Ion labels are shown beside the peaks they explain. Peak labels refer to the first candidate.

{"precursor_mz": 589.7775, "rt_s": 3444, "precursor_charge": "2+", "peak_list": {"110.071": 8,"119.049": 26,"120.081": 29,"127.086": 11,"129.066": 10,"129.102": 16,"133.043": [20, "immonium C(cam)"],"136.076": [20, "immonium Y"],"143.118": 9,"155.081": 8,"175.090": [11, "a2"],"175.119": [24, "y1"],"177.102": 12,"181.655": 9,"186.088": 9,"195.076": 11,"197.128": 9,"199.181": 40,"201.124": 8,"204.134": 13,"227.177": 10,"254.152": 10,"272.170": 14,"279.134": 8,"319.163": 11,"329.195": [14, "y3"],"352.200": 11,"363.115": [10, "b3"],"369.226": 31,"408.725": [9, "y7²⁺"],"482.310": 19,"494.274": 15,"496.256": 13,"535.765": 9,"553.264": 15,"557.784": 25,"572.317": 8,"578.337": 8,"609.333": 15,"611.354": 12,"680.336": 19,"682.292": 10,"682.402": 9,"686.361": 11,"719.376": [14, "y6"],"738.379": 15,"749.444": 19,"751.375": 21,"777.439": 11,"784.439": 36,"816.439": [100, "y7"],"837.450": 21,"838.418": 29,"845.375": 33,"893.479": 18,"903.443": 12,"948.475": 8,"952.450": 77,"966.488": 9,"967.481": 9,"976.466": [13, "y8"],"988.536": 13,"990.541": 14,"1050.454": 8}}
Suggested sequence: MAC[Carbamidomethyl]PYLNPGR [99%]
Modifications: carbamidomethylation on C3
Elemental formula: C50H79N15O14S2
Share of listed intensity explained: 21%
Cleavages seen: 5 of 9
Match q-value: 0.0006
From protein: Probable DNA polymerase III (Epsilon subunit) DnaQ (dnaQ, O69678)
Protein positions: 215-224
Species: Mycobacterium tuberculosis
Precursor neutral mass: 1177.540 Da
Order not shown by the fragments: M1-A2, Y5-N7, P8-G9
Probably co-isolated: GAAPGRPVAPGGPAELPPR (3+), giving b2 (129.066); y2 (272.170); y3 (369.226); y4 (482.310); y5 (611.354); b9 (777.439); y9 (893.479); b12 (988.536); y10 (990.541)

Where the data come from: The sample is from Mycobacterium tuberculosis H37Rv. Proteins were subjected to digestion with trypsin. The data come from Orbitrap Eclipse.